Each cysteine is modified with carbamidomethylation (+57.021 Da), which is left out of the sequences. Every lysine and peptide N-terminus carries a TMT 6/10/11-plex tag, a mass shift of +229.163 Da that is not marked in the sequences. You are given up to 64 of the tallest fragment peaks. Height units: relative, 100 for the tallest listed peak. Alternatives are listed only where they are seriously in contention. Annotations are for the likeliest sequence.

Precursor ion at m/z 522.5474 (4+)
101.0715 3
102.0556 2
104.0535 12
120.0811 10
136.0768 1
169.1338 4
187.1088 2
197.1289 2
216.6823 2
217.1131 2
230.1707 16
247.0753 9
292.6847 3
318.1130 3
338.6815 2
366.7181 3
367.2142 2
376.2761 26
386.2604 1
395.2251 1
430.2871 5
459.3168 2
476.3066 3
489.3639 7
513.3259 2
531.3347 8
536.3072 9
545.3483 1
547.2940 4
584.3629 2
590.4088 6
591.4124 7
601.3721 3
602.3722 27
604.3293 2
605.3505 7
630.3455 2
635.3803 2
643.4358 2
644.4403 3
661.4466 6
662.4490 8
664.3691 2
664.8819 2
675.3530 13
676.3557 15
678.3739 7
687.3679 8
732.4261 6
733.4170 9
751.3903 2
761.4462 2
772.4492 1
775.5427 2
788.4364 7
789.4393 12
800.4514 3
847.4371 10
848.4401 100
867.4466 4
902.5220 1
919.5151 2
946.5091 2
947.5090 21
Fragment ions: y1+ +K (376.2761), y2+ +C (536.3072), y3+ +V (635.3803), y4+ +P (732.4261), y4++ (366.7181), y5++ +K (545.3483), b2+ +FV (476.3066), b3+ +E (605.3505), b5+ +FD (867.4466), b7++ +MK (678.3739), internal DMK (604.3293), E immonium (102.0556), M immonium (104.0535), F immonium (120.0811), intact tag (230.1707)
Potential peptides:
1. FVEFDMKPVCK, confident
Mods: only the fixed ones; Calculated mass: 2086.1564 Da; Bonds covered: 8 of 10; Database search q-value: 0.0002; Order not fixed by the main ion series: F1-V2, F4-D5
Apparently also in the isolation window: STEQILATLK (3+), giving y2+ (489.3639), b3+ (547.2940), y3+ (590.4088), y4+ (661.4466), b4+ (675.3530), b5+ (788.4364)

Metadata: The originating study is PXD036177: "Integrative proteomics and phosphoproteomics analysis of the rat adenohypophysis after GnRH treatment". Sample species: Rattus norvegicus. Sample details: material: adenohypophysis; multiplexed conditions: negative control and GnRH (gonadorelin) treated. Proteins were cut into peptides with trypsin. The measurements used Q Exactive HF as the mass spectrometer and HCD for fragmentation.